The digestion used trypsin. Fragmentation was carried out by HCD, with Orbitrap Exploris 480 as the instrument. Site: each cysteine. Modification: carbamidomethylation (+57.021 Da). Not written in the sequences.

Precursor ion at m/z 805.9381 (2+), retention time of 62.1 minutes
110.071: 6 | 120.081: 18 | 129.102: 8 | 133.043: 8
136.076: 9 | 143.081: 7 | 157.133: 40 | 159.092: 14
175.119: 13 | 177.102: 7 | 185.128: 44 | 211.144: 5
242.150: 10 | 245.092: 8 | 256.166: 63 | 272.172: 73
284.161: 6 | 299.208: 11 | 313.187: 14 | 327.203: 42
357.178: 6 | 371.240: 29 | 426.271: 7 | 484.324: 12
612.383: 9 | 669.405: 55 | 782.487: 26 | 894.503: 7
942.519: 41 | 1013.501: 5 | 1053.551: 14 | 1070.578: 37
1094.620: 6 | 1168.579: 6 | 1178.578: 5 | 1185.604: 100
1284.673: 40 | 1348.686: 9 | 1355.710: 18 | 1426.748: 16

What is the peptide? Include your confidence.
AIAAVDQCIGQIVPR
Certainty: 99%

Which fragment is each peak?
| m/z | ion |
|---|---|
| 133.043 | imm. C(cam) |
| 143.081 | internal AA |
| 157.133 | a2 |
| 175.119 | y1 |
| 185.128 | b2 |
| 242.150 | internal QI |
| 256.166 | b3 |
| 272.172 | y2 |
| 299.208 | a4 |
| 327.203 | b4 |
| 357.178 | internal AAVD |
| 371.240 | y3 |
| 426.271 | b5 |
| 484.324 | y4 |
| 612.383 | y5 |
| 669.405 | y6 |
| 782.487 | y7 |
| 942.519 | y8 |
| 1053.551 | y9-NH3 |
| 1070.578 | y9 |
| 1168.579 | y10-NH3 |
| 1185.604 | y10 |
| 1284.673 | y11 |
| 1355.710 | y12 |
| 1426.748 | y13 |

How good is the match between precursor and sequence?
Taking 805.9378 as the calculated m/z, the error equals +0.4 ppm.

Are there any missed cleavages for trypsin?
No, none.

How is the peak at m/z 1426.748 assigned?
The identity of the m/z 1426.748 peak is y13: the last 13 residues (AAVDQCIGQIVPR), charge 1+.

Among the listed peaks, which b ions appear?
b2, b3, b4 and b5.